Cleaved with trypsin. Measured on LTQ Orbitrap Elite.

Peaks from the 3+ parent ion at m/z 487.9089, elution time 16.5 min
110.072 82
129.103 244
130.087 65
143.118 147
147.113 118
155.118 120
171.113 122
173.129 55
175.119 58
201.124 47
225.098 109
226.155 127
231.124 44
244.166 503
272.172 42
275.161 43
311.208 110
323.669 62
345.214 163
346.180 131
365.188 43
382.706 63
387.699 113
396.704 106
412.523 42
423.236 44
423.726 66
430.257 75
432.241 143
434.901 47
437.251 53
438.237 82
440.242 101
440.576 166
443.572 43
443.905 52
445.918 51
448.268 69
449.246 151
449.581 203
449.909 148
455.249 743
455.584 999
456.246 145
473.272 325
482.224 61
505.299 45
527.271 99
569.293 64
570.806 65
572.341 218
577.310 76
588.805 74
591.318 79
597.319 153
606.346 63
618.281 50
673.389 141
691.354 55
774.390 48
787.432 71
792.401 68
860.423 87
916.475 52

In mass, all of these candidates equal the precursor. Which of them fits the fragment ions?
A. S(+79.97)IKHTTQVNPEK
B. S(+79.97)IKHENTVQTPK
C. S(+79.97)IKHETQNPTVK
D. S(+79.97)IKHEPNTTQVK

The answer is B.

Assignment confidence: 0.99
Fragment ions: imm H at 110.072; y(1)-H2O at 129.103; y(1)-NH3 at 130.087; y(1) at 147.113; int(TV-CO) at 173.129; int(TV) at 201.124; y(2)-H2O at 226.155; y(2) at 244.166; b(3)-H3PO4 at 311.208; y(3) at 345.214; b(6)-H3PO4 2+ at 346.180; b(7)-H3PO4 2+ at 396.704; y(11) 3+ at 432.241; b(4)-H3PO4 at 448.268; prec-H3PO4 3+ at 455.249; prec-H3PO4 3+ 13C at 455.584; y(4)-NH3 at 456.246; y(4) at 473.272; y(9) 2+ at 527.271; y(5) at 572.341; b(5)-H3PO4 at 577.310; y(10) 2+ at 591.318; y(6) at 673.389; b(6)-H3PO4 at 691.354; y(7) at 787.432; b(7)-H3PO4 at 792.401; y(8) at 916.475